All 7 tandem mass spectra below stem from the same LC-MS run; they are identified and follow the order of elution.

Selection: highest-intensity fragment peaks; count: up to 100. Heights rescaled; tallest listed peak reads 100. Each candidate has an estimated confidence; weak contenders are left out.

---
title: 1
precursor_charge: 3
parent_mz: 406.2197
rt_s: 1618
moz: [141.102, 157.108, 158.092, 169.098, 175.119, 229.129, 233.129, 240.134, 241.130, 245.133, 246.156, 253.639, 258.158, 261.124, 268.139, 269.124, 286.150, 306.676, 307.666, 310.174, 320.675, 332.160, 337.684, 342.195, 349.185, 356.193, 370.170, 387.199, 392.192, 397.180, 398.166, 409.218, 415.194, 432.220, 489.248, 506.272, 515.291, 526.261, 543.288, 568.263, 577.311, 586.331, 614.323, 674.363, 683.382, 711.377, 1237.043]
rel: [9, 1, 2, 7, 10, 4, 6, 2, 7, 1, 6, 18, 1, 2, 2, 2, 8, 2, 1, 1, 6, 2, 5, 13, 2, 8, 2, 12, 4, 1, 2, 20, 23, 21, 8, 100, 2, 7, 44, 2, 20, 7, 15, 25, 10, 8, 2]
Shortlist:
  REEKPAPYAR (0.99)
Modifications: none
Mass error: +1.0 ppm
Backbone bonds with an ion: 8 of 9
Measured neutral mass: 1215.637 Da
Fragment annotation: [(141.10, "int(PA-28)"), (157.11, "y1-18"), (158.09, "y1-17"), (169.10, "int(PA)"), (175.12, "y1"), (229.13, "y2-17"), (233.13, "int(PY-28)"), (246.16, "y2"), (253.64, "y4^2"), (258.16, "a2"), (261.12, "int(PY)"), (268.14, "b2-18"), (269.12, "b2-17"), (286.15, "b2"), (320.68, "b5^2"), (332.16, "int(APY)"), (337.68, "y6^2"), (356.19, "b6^2"), (387.20, "a3"), (392.19, "y3-17"), (397.18, "b3-18"), (398.17, "b3-17"), (409.22, "y3"), (415.19, "b3"), (489.25, "y4-17"), (506.27, "y4"), (515.29, "a4"), (526.26, "b4-17"), (543.29, "b4"), (577.31, "y5"), (674.36, "y6"), (683.38, "a6"), (711.38, "b6")]

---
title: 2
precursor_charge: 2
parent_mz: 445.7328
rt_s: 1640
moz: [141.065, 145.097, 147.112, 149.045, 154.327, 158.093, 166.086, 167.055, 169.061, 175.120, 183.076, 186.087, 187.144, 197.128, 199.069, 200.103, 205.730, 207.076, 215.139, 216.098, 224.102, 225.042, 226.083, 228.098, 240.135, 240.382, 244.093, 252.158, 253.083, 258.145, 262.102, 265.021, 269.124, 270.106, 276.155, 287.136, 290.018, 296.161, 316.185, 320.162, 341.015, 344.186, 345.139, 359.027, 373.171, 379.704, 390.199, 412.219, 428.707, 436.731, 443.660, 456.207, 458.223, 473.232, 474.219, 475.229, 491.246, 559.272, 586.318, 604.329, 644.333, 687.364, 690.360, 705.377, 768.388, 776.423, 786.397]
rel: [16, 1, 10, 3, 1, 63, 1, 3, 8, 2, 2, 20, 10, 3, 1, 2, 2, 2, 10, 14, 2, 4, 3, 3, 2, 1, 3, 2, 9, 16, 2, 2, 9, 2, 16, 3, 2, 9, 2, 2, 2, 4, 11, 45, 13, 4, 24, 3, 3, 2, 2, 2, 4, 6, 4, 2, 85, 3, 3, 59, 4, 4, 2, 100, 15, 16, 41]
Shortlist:
  NATLTNEK (0.99)
Modifications: none
Mass error: +0.6 ppm
Backbone bonds with an ion: 7 of 7
Measured neutral mass: 889.451 Da
Fragment annotation: [(147.11, "y1"), (158.09, "a2"), (169.06, "b2-17"), (186.09, "b2"), (187.14, "int(TL-28)"), (197.13, "int(TL-18)"), (215.14, "int(TL)"), (216.10, "int(TN)"), (226.08, "int(NE-18)"), (244.09, "int(NE)"), (258.15, "y2-18"), (269.12, "b3-18"), (270.11, "b3-17"), (276.16, "y2"), (287.14, "b3"), (316.19, "int(TLT)"), (344.19, "y6-18^2"), (345.14, "int(TNE)"), (373.17, "y3-17"), (379.70, "y7-18^2"), (390.20, "y3"), (436.73, "prec-18^2"), (458.22, "int(LTNE)"), (473.23, "y4-18"), (474.22, "y4-17"), (491.25, "y4"), (586.32, "y5-18"), (604.33, "y5"), (687.36, "y6-18"), (705.38, "y6"), (776.42, "y7")]

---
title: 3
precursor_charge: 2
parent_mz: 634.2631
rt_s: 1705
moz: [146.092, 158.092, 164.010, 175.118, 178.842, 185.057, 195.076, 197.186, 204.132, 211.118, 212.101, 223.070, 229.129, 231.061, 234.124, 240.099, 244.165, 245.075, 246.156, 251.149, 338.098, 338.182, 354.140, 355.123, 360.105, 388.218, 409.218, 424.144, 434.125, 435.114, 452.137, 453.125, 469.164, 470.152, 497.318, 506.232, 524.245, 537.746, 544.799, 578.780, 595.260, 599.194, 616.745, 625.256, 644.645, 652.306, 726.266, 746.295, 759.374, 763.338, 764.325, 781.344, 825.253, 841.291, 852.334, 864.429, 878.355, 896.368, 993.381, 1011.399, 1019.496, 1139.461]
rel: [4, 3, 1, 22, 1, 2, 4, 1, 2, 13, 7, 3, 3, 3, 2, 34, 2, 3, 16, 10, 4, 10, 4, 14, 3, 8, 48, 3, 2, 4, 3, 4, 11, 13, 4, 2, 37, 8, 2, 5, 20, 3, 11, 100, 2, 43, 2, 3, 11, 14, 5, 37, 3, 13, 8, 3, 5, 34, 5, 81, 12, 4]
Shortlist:
  QQDDEQDYAR (0.99)
Modifications: none
Mass error: +0.3 ppm
Backbone bonds with an ion: 9 of 9
Measured neutral mass: 1266.512 Da
Fragment annotation: [(158.09, "y1-17"), (175.12, "y1"), (229.13, "a2"), (231.06, "int(DD)"), (240.10, "b2-17"), (245.08, "int(DE)"), (246.16, "y2"), (354.14, "b3-18"), (355.12, "b3-17"), (360.11, "int(DDE)"), (409.22, "y3"), (469.16, "b4-18"), (470.15, "b4-17"), (506.23, "y4-18"), (524.25, "y4"), (599.19, "b5-17"), (625.26, "prec-18^2"), (652.31, "y5"), (726.27, "b6-18"), (763.34, "y6-18"), (764.33, "y6-17"), (781.34, "y6"), (841.29, "b7-18"), (878.36, "y7-18"), (896.37, "y7"), (993.38, "y8-18"), (1011.40, "y8"), (1139.46, "y9")]

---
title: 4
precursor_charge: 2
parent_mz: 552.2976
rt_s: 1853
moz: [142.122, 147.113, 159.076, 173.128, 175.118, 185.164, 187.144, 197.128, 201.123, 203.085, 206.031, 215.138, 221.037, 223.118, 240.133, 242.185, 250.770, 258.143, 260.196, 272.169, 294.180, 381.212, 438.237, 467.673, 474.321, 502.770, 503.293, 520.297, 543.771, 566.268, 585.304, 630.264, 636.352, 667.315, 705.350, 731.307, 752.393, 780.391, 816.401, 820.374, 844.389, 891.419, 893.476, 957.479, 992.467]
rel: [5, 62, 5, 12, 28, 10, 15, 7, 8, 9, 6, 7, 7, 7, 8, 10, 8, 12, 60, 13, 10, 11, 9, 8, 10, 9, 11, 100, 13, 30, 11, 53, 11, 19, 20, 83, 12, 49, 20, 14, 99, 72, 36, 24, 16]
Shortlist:
  M[+15.9949]RPNDTILK (0.90)
Modifications: oxidation on M1
Mass error: +0.2 ppm
Backbone bonds with an ion: 4 of 8
Measured neutral mass: 1102.581 Da
Fragment annotation: [(147.11, "y1"), (242.19, "y2-18"), (260.20, "y2"), (474.32, "y4"), (520.30, "prec-64^2"), (566.27, "b5-64"), (630.26, "b5"), (667.32, "b6-64"), (731.31, "b6"), (816.40, "a7"), (844.39, "b7"), (893.48, "b8-64"), (957.48, "b8")]
Probable second peptide in the scan: LTADSDISQR (2+, m/z 553.28): y1 175.12, b2 215.14, y4 503.29, y6 705.35, y7 820.37, y8 891.42, y9 992.47

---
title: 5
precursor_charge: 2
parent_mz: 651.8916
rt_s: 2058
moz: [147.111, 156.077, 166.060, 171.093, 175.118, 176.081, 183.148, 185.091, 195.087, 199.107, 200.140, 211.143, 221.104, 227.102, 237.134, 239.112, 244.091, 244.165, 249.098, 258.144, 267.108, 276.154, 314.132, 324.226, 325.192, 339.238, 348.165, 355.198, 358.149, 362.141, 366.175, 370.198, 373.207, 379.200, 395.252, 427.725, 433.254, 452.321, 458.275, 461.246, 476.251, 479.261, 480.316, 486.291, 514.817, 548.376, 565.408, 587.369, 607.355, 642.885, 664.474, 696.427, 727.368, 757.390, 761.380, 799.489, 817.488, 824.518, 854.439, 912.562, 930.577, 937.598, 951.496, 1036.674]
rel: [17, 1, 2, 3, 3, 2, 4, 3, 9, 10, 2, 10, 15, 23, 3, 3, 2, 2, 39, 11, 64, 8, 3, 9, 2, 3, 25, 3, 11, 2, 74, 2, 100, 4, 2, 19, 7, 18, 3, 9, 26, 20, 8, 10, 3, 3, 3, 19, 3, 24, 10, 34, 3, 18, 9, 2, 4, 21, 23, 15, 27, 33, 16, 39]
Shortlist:
  EHVIKPIIPEK (0.99)
Modifications: none
Mass error: -1.6 ppm
Backbone bonds with an ion: 9 of 10
Measured neutral mass: 1301.769 Da
Fragment annotation: [(147.11, "y1"), (183.15, "int(PI-28)"), (199.11, "int(PE-28)"), (211.14, "int(PI)"), (227.10, "int(PE)"), (237.13, "int(HV)"), (239.11, "a2"), (249.10, "b2-18"), (258.14, "y2-18"), (267.11, "b2"), (276.15, "y2"), (324.23, "int(PII)"), (339.24, "int(IKP)"), (348.17, "b3-18"), (355.20, "y3-18"), (366.18, "b3"), (373.21, "y3"), (452.32, "int(IKPI)"), (461.25, "b4-18"), (479.26, "b4"), (486.29, "y4"), (587.37, "y10^2"), (607.36, "b5"), (642.89, "prec-18^2"), (696.43, "y6"), (799.49, "b7-18"), (817.49, "b7"), (824.52, "y7"), (912.56, "b8-18"), (930.58, "b8"), (937.60, "y8"), (1036.67, "y9")]

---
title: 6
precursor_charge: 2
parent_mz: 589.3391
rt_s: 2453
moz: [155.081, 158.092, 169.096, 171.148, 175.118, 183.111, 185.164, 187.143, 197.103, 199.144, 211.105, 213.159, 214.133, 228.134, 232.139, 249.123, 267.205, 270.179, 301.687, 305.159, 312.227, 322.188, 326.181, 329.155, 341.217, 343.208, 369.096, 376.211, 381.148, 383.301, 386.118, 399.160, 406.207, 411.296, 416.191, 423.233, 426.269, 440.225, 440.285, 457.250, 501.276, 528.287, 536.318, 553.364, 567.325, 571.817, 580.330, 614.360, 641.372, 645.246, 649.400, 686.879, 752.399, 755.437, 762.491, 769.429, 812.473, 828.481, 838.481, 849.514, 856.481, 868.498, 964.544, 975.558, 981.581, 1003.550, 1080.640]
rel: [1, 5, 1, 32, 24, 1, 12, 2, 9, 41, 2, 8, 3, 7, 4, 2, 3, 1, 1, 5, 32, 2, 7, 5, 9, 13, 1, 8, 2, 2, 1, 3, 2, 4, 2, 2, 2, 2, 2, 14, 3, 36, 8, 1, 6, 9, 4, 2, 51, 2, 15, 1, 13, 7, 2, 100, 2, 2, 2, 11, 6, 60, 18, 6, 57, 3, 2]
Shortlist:
  GRDSIILTFR (0.99)
Modifications: none
Mass error: +1.8 ppm
Backbone bonds with an ion: 8 of 9
Measured neutral mass: 1176.664 Da
Fragment annotation: [(158.09, "y1-17"), (175.12, "y1"), (197.10, "b2-17"), (305.16, "y2-17"), (322.19, "y2"), (329.16, "b3"), (399.16, "b4-17"), (406.21, "y3-17"), (416.19, "b4"), (423.23, "y3"), (536.32, "y4"), (580.33, "prec-18^2"), (649.40, "y5"), (755.44, "b7"), (762.49, "y6"), (838.48, "b8-18"), (849.51, "y7"), (856.48, "b8"), (964.54, "y8"), (975.56, "a9"), (1003.55, "b9")]

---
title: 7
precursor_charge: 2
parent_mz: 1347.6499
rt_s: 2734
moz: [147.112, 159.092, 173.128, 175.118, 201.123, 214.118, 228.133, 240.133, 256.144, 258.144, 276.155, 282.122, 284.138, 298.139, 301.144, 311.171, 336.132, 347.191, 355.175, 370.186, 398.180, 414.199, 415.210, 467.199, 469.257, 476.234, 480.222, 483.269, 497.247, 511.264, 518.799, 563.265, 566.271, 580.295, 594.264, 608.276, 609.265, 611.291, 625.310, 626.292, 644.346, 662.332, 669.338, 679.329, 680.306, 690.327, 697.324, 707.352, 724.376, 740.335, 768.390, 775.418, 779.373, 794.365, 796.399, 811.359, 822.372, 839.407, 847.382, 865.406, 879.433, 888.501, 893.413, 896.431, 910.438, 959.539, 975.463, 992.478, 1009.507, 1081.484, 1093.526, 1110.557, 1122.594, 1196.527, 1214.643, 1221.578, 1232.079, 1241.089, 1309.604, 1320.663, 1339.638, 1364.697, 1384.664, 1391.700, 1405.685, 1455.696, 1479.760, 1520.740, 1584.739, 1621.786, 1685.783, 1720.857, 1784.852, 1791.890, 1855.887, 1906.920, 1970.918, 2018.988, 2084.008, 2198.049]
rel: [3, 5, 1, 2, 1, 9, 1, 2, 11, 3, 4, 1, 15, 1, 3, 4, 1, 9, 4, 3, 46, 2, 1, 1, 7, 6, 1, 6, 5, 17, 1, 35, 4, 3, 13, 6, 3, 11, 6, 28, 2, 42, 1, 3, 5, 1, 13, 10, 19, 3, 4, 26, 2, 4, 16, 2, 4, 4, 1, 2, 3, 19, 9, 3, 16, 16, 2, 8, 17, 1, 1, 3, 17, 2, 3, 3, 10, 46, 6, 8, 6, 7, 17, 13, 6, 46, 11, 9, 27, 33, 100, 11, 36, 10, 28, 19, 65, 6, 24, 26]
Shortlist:
  VNPWNIDAVTEAM[+15.9949]DYALIVSEAEK (0.99)
Modifications: oxidation on M13
Mass error: -1.6 ppm
Backbone bonds with an ion: 21 of 23
Source protein: Alpha,alpha-trehalose-phosphate synthase [UDP-forming] 5 (TPS5, O23617)
Species: Arabidopsis thaliana
Measured neutral mass: 2693.285 Da
Fragment annotation: [(147.11, "y1"), (159.09, "W immonium"), (173.13, "int(VT-28)"), (201.12, "int(VT)"), (214.12, "b2"), (228.13, "int(NI)"), (256.14, "int(PW-28)"), (258.14, "y2-18"), (276.16, "y2"), (284.14, "int(PW)"), (311.17, "b3"), (347.19, "y3"), (398.18, "int(NPW)"), (414.20, "int(NIDA)"), (469.26, "a4"), (476.23, "y4"), (480.22, "b4-17"), (497.25, "b4"), (511.26, "int(PWNI)"), (563.27, "y5"), (594.26, "b5-17"), (611.29, "b5"), (626.29, "int(PWNID)"), (662.33, "y6"), (697.32, "int(PWNIDA)"), (707.35, "b6-17"), (724.38, "b6"), (775.42, "y7"), (822.37, "b7-17"), (839.41, "b7"), (888.50, "y8"), (893.41, "b8-17"), (910.44, "b8"), (959.54, "y9"), (992.48, "b9-17"), (1009.51, "b9"), (1093.53, "b10-17"), (1110.56, "b10"), (1122.59, "y10"), (1221.58, "b11-18"), (1232.08, "y22-18^2"), (1241.09, "y22^2"), (1320.66, "y12-64"), (1384.66, "y12"), (1391.70, "y13-64"), (1455.70, "y13"), (1520.74, "y14-64"), (1584.74, "y14"), (1621.79, "y15-64"), (1685.78, "y15"), (1720.86, "y16-64"), (1784.85, "y16"), (1791.89, "y17-64"), (1855.89, "y17"), (1906.92, "y18-64"), (1970.92, "y18"), (2084.01, "y19"), (2198.05, "y20")]

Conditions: Derived from Arabidopsis thaliana. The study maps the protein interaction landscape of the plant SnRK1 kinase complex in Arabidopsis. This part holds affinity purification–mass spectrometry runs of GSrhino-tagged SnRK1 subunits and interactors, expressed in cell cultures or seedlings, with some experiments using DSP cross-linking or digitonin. Enzyme: trypsin.